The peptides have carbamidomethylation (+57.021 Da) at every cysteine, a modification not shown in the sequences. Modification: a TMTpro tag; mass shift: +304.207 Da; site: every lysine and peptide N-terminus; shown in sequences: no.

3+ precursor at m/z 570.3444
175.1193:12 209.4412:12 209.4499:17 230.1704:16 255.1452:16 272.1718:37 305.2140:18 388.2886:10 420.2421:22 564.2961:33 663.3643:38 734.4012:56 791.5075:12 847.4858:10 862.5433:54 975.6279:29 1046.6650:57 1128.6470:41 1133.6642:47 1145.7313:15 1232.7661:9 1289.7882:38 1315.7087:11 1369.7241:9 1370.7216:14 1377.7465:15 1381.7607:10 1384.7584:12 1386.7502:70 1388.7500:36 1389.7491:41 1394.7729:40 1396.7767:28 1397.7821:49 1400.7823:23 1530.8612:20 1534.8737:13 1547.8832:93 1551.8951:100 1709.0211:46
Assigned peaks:
y1+ 175.1193
y2+ 272.1718
y4+ 791.5075
y5+ 862.5433
y6+ 975.6279
y7+ 1046.6650
y8+ 1145.7313
y9+ 1232.7661
y10+ 1289.7882
b1+ 420.2421
b3+ 564.2961
b4+ 663.3643
b5+ 734.4012
b6+ 847.4858
y2-NH3+ 255.1452
p+ 1709.0211
whole tag 305.2140
Call: DGSVAIASKPR - confident
Elemental formula: C62[13C]14H131N17[15N]4O22
Calculated monoisotopic mass: 1708.0129 Da
Explained intensity: 41%
Protein match: Succinyl-CoA:3-ketoacid coenzyme A transferase 1, mitochondrial (OXCT1, P55809)
Protein positions: 177-187

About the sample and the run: The analysed material came from Homo sapiens. The digestion used trypsin. Acquisition was done on Q Exactive HF-X. Note that fragments of known charge are reported as if singly charged.